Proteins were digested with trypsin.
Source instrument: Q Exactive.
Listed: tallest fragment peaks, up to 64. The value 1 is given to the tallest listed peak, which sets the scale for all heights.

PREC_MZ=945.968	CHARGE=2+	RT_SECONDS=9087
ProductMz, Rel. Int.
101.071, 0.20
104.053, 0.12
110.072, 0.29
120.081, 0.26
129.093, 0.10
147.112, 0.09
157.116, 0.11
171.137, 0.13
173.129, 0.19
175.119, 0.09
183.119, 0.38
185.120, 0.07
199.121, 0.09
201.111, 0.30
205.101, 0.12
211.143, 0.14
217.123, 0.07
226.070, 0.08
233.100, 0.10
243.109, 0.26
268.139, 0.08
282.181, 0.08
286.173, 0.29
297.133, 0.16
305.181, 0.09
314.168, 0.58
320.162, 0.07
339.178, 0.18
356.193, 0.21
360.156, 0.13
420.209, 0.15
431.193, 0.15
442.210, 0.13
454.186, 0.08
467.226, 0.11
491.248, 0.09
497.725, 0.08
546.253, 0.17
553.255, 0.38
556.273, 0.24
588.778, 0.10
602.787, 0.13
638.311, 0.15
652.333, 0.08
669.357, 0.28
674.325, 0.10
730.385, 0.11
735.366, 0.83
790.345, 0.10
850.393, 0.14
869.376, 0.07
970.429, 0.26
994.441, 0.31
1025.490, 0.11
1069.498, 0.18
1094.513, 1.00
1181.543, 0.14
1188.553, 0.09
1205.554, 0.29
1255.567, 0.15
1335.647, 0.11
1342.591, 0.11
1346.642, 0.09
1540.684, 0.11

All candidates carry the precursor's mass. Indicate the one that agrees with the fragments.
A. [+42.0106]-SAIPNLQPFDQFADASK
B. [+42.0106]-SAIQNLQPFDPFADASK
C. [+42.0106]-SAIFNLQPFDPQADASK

[+42.0106]-SAIQNLQPFDPFADASK (B). A count of matched b and y ions gives 6 for A, 12 for B and 5 for C.

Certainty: 0.99
Peak identities: 1094.513 is y10 | 735.366 is y7 | 314.168 is b3 | 286.173 is a3 | 1205.554 is y11-NH3 | 669.357 is b6 | 243.109 is internal QN | 120.081 is immonium F | 556.273 is b5 | 356.193 is internal IQN | 101.071 is immonium Q | 638.311 is y6 | 431.193 is internal DPFA | 420.209 is y4 | 850.393 is y8 | 360.156 is internal PFD | 602.787 is y11-H2O 2+ | 1335.647 is y12 | 147.112 is y1 | 491.248 is y5 | 305.181 is y3 | 652.333 is b6-NH3